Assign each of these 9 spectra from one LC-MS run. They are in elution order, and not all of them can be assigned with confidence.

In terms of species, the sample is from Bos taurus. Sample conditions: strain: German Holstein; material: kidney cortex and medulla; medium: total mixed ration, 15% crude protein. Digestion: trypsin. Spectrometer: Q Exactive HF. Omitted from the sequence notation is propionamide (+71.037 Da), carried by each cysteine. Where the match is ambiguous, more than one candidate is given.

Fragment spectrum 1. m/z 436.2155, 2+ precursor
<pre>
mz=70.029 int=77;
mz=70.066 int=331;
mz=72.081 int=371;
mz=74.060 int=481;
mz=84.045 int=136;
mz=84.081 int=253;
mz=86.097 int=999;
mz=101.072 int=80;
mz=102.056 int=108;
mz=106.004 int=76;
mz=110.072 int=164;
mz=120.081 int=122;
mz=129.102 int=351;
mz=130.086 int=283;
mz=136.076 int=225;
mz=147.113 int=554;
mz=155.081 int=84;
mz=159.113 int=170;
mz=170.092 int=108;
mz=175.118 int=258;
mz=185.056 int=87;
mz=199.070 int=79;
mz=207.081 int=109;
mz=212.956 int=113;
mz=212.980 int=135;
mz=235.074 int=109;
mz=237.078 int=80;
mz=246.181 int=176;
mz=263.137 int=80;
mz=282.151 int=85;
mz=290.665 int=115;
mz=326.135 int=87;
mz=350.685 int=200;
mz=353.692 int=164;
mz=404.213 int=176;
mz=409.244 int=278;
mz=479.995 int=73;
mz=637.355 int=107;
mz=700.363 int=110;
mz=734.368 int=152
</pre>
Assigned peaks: [(147.11, "y1 +K"), (246.18, "y2 +V"), (409.24, "y3 +Y"), (637.36, "y5 +DI"), (235.07, "b2 +M(+15.99)S"), (129.10, "y1-H2O"), (130.09, "y1-NH3"), (353.69, "y6-H2O++"), (207.08, "a2"), (404.21, "precursor-CH4SO++"), (263.14, "internal YV"), (72.08, "immonium V"), (84.08, "immonium K-NH3"), (86.10, "immonium L/I"), (136.08, "immonium Y")]
First choice: M(+15.99)SDIYVK
Match probability: 0.65
Other candidates: none found

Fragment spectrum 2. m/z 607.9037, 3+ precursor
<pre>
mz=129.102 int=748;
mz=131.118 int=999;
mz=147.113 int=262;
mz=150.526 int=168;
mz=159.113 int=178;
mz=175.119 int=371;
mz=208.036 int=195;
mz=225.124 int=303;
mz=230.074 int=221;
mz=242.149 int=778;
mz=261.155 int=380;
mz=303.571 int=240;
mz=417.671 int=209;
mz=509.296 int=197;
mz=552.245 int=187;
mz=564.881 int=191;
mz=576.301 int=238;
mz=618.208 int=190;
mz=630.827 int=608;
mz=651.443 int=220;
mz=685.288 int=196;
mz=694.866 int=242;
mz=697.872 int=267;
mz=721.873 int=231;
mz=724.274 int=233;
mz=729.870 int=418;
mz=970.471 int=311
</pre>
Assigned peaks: no ion series assigned
First choice: no reliable match

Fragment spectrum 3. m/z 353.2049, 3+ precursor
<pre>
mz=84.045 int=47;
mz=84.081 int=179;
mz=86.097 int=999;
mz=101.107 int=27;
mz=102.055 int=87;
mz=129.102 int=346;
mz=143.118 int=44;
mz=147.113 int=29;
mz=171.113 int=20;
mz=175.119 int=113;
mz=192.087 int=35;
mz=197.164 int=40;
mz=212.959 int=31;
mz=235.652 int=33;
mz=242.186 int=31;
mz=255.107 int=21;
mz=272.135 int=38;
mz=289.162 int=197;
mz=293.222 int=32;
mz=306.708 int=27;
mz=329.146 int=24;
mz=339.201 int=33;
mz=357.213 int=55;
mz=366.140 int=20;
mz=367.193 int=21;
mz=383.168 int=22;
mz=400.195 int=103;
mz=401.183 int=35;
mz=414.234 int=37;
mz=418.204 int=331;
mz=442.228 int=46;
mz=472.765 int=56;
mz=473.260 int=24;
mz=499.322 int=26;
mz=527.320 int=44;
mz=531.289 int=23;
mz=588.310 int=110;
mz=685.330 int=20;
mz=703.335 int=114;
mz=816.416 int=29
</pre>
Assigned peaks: [(175.12, "y1 +R"), (703.34, "y7"), (816.42, "y8 +L"), (472.77, "y9++ +K"), (242.19, "b2 +LK"), (685.33, "y7-H2O"), (400.20, "y8-NH3++"), (84.08, "immonium K-NH3"), (86.10, "immonium L/I"), (101.11, "immonium K")]
First choice: LKLSPADGTR
Match probability: 0.55
Other candidates: none found

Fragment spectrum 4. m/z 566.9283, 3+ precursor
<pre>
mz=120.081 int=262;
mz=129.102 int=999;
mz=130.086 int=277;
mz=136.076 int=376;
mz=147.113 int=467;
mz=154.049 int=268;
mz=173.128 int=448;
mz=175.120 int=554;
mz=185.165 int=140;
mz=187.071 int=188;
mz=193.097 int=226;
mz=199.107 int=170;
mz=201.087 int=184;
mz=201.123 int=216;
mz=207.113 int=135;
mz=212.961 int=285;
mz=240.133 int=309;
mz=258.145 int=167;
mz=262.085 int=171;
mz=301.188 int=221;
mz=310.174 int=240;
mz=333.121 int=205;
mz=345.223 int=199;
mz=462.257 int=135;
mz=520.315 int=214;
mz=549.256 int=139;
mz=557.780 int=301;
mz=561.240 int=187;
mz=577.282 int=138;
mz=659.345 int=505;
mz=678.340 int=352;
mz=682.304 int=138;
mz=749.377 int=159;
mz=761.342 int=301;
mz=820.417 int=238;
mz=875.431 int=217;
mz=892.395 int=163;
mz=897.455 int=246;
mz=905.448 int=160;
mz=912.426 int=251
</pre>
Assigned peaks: no ion series assigned
First choice: none found

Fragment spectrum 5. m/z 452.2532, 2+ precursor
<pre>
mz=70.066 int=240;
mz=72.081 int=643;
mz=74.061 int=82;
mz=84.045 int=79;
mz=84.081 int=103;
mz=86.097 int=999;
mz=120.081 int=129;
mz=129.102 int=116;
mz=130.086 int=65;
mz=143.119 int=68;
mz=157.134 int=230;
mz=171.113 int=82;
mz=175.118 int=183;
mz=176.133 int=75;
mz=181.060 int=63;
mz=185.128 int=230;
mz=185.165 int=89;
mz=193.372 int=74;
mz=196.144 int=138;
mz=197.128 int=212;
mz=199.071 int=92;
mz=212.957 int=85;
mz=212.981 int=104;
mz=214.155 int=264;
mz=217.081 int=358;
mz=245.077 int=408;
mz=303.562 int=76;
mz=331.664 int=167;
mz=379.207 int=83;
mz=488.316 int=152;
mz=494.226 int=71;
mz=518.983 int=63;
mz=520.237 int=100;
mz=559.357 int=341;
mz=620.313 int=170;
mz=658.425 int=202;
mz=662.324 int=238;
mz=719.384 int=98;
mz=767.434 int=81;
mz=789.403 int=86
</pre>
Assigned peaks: no ion series assigned
First choice: unassigned

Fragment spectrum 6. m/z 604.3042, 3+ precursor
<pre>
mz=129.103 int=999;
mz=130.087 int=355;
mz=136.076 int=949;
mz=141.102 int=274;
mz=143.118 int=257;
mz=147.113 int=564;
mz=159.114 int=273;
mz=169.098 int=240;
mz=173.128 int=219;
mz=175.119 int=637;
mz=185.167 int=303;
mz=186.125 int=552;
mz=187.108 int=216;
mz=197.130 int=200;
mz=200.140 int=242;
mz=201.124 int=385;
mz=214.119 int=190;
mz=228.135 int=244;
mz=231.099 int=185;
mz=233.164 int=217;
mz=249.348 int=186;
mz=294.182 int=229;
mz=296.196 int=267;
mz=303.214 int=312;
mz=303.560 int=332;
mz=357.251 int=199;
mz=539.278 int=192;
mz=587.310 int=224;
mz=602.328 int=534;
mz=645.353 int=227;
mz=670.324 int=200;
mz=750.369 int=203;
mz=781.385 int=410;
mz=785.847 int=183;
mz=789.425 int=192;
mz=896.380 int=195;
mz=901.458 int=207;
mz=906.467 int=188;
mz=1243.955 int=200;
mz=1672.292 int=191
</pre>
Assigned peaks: no ion series assigned
First choice: no reliable match

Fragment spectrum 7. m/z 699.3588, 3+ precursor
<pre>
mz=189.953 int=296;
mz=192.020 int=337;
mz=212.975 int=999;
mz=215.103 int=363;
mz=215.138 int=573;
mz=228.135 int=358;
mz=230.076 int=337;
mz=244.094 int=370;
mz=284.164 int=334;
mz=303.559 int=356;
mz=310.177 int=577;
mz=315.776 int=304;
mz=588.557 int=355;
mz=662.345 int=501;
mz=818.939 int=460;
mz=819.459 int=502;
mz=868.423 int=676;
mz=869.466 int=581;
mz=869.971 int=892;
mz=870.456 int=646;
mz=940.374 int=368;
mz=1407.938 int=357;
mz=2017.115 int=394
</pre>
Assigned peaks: no ion series assigned
First choice: none found

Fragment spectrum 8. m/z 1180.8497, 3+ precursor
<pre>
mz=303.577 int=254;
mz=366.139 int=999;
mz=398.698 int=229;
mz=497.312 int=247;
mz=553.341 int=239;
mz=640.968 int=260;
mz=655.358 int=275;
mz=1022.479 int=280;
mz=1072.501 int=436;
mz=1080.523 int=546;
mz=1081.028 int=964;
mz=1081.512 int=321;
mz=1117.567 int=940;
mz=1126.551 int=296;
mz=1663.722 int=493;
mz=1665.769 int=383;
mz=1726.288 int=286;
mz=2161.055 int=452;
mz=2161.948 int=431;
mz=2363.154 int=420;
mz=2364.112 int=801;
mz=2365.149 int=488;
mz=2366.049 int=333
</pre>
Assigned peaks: no ion series assigned
First choice: not identified

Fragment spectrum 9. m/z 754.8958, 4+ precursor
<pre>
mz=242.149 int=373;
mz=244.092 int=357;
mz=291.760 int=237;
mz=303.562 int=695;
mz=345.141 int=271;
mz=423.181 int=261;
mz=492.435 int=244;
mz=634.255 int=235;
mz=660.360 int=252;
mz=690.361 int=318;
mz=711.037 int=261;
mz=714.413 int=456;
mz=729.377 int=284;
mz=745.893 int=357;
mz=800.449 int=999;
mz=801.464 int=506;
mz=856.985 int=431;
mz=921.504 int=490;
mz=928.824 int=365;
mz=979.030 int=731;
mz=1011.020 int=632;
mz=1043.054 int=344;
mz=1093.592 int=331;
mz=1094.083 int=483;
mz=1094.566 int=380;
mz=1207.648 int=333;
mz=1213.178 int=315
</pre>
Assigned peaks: no ion series assigned
First choice: unassigned